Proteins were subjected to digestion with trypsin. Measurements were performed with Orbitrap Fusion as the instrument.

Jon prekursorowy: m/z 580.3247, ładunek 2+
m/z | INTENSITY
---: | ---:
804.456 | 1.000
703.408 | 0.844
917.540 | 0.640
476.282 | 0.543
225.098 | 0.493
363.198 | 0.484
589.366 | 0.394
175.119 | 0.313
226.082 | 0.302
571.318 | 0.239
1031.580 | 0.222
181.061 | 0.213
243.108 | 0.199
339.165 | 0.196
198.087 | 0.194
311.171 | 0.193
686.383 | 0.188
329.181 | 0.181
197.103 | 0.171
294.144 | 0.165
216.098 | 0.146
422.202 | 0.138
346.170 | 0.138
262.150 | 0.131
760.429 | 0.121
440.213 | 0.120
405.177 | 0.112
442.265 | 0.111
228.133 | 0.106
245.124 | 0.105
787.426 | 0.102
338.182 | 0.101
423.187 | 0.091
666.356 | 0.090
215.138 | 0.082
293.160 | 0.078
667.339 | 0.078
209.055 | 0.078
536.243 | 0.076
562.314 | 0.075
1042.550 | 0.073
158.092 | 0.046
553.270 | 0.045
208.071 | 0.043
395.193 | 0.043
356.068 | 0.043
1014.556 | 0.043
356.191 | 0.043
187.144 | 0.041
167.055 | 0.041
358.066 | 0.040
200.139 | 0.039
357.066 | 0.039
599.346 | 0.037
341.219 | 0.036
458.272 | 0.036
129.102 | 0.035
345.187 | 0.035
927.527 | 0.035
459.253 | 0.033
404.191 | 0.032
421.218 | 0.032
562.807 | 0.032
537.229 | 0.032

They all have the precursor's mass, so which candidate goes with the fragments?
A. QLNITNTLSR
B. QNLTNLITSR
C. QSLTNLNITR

The answer is QNLTNLITSR, option B.

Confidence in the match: 0.99
Fragment annotation: 175.119 -> y1, 262.150 -> y2, 363.198 -> y3, 476.282 -> y4, 589.366 -> y5, 703.408 -> y6, 804.456 -> y7, 917.540 -> y8, 1031.580 -> y9, 243.108 -> b2, 356.191 -> b3, 158.092 -> y1-17, 245.124 -> y2-17, 345.187 -> y3-18, 346.170 -> y3-17, 458.272 -> y4-18, 459.253 -> y4-17, 686.383 -> y6-17, 787.426 -> y7-17, 1014.556 -> y9-17, 225.098 -> b2-18, 226.082 -> b2-17, 338.182 -> b3-18, 339.165 -> b3-17, 440.213 -> b4-17, 553.270 -> b5-18, 666.356 -> b6-18, 667.339 -> b6-17, 571.318 -> precursor-18(2+), 187.144 -> int. LT-28, 198.087 -> int. TN-18, 200.139 -> int. NL-28, 215.138 -> int. LT, 216.098 -> int. TN, 228.133 -> int. NL, 311.171 -> int. NLT-18, 329.181 -> int. NLT, 341.219 -> int. NLI, 442.265 -> int. LTNL